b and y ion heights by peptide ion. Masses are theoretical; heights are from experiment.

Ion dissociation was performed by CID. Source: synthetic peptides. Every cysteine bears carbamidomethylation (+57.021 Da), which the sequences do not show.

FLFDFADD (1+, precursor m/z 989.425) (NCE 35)
  320.109: 10 [y3]
  408.228: 50 [b3]
  467.177: 70 [y4]
  523.255: 260 [b4]
  582.204: 90 [y5]
  670.324: 410 [b5]
  729.273: 300 [y6]
  741.361: 780 [b6]
  842.357: 20 [y7]
  856.388: 1000 [b7]

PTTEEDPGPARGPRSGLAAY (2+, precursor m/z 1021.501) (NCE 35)
  604.781: 20 [b12++]
  673.268: 50 [b6]
  685.370: 1000 [y14++]
  891.468: 20 [y9]
  1369.734: 90 [y14]

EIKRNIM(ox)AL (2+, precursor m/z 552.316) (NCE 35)
  203.139: 45 [y2]
  350.174: 182 [y3]
  431.252: 591 [y7++]
  451.250: 91 [b7++]
  486.768: 636 [b8++]
  487.794: 1000 [y8++]
  527.330: 91 [b4]
  733.403: 273 [y6]
  754.457: 273 [b6]
  861.497: 182 [y7]
  901.492: 91 [b7]
  972.530: 45 [b8]